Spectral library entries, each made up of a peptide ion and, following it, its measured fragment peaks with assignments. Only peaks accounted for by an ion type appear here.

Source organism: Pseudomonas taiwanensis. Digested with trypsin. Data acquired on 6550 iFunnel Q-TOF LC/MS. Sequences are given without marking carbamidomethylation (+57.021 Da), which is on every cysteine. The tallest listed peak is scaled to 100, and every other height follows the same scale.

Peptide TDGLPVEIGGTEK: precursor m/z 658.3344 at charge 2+
[70.0648, 14.7] [imm. P],
[72.0819, 3.9] [imm. V],
[74.0599, 14.4] [a1],
[86.0961, 26.6] [imm. L/I],
[189.0849, 14.3] [a2],
[217.0807, 20.7] [b2],
[274.1062, 100.0] [b3],
[286.1377, 5.4] [int DGL],
[359.1921, 64.9] [y3-H2O],
[387.1867, 35.6] [b4],
[465.2502, 28.9] [y9^2+],
[491.2409, 11.9] [y5],
[583.3110, 3.0] [b6],
[604.3307, 6.8] [y6],
[649.8270, 5.2] [precursor-NH3^2+],
[733.3676, 9.6] [y7],
[832.4326, 5.4] [y8],
[929.4921, 81.3] [y9],
[1099.5964, 3.3] [y11]
Confidence: secure

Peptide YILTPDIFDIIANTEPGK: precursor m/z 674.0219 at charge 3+
[74.0592, 4.6] [y1^2+],
[84.0442, 2.6] [imm. E-H2O],
[86.0956, 100.0] [imm. L/I],
[102.0549, 2.8] [imm. E],
[120.0804, 15.2] [imm. F],
[129.1026, 3.3] [y1-H2O],
[136.0744, 12.0] [imm. Y],
[213.0881, 2.9] [int PD],
[249.1598, 25.7] [a2],
[263.1037, 11.8] [int FD],
[277.1557, 13.7] [b2],
[283.1763, 3.4] [y3-H2O],
[301.1880, 26.0] [y3],
[390.2389, 5.8] [b3],
[412.2224, 3.2] [y4-H2O],
[491.2875, 9.0] [b4],
[588.2666, 10.3] [int PDIFD],
[645.3240, 10.3] [y6],
[703.3639, 4.0] [b6],
[716.3564, 24.0] [y7],
[765.3966, 6.1] [y14^2+],
[816.4451, 3.0] [b7],
[829.4437, 8.6] [y8],
[830.4428, 8.8] [y8 isotope],
[1078.5485, 9.4] [b9],
[1191.6277, 5.9] [b10]
Confidence: secure